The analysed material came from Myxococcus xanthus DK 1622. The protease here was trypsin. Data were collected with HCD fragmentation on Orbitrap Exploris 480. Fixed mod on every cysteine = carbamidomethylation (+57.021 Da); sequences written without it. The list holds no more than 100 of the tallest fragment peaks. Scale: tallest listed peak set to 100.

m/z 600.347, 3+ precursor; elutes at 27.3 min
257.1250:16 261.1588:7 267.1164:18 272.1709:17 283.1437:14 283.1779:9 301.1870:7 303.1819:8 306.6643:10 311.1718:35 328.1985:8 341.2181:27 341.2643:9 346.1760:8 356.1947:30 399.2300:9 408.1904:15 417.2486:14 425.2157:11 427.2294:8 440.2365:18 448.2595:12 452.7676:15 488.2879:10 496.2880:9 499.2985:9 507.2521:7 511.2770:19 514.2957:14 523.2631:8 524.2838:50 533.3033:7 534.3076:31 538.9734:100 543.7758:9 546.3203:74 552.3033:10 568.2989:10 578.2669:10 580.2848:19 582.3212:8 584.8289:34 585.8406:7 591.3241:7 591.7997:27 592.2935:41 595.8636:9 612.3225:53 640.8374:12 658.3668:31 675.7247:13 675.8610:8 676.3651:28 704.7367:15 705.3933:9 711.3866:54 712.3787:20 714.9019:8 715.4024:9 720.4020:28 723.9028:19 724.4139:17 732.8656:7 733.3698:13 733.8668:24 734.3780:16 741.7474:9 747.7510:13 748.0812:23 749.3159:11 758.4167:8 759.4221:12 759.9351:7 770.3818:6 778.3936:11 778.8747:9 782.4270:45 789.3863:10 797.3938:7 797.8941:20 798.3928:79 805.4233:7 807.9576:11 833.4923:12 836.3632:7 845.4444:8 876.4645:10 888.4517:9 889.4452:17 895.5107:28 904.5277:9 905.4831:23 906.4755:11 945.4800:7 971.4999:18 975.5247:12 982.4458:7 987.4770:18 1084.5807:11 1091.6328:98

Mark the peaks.
303.18 -> y3, 440.24 -> y4, 511.28 -> y5, 612.32 -> y6, 306.66 -> y6++, 711.39 -> y7, 356.19 -> y7++, 782.43 -> y8, 895.51 -> y9, 448.26 -> y9++, 1091.63 -> y11, 546.32 -> y11++, 759.42 -> y16++, 807.96 -> y17++, 538.97 -> y17+++, 904.53 -> b10, 714.90 -> y15-H2O++, 715.40 -> y15-NH3++, 591.32 -> b7-H2O, 257.13 -> internal AAN, 311.17 -> internal NVP, 425.22 -> internal PAAAN, 524.28 -> internal PAAANV

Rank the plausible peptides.
ALPAAANVPVIAVTAHAGR
Estimated probability: 99%